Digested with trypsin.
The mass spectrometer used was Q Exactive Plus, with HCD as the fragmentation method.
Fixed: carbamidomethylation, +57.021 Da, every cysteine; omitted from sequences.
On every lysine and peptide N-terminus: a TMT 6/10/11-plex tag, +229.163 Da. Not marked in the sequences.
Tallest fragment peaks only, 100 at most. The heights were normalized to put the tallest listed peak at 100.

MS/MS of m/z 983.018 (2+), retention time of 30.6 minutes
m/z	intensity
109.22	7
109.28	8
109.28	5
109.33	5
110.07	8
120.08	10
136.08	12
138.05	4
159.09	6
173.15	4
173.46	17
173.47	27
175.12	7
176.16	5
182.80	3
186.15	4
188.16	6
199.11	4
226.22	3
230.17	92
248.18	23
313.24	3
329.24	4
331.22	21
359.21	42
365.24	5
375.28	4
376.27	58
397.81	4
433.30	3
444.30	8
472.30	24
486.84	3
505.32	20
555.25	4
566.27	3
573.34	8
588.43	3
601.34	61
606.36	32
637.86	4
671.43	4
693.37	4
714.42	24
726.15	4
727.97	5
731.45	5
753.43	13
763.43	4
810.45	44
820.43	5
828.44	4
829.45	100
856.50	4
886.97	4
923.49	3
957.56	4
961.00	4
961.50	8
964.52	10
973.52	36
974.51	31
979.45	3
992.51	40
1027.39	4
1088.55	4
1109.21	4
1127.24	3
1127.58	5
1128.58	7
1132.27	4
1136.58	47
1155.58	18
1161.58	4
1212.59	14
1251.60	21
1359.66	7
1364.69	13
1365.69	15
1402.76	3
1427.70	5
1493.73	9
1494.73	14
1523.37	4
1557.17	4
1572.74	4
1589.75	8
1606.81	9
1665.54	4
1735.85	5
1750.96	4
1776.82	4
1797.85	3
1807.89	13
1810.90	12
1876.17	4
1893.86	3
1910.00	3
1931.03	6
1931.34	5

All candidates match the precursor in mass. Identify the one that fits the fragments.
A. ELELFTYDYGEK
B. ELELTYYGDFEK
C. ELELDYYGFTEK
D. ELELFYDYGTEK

Choice C (ELELDYYGFTEK). A count of matched b and y ions gives 11 for A, 11 for B, 21 for C and 13 for D.

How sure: 0.99
Fragment annotation: 829.45 -> b5; 230.17 -> tag ion; 601.34 -> b3; 376.27 -> y1; 1136.58 -> y7; 810.45 -> y5; 359.21 -> b1; 992.51 -> b6; 973.52 -> y6; 606.36 -> y3; 974.51 -> parent-NH3^2; 714.42 -> b4; 472.30 -> b2; 1251.60 -> y8; 331.22 -> a1; 505.32 -> y2; 1155.58 -> b7; 1365.69 -> y9 iso1; 1212.59 -> b8; 1494.73 -> y10 iso1; 1364.69 -> y9; 753.43 -> y4; 136.08 -> imm(Y); 964.52 -> a6; 120.08 -> imm(F); 1606.81 -> y11; 1493.73 -> y10; 573.34 -> a3; 1589.75 -> b11; 444.30 -> a2; 1359.66 -> b9; 1128.58 -> a7 iso1; 1127.58 -> a7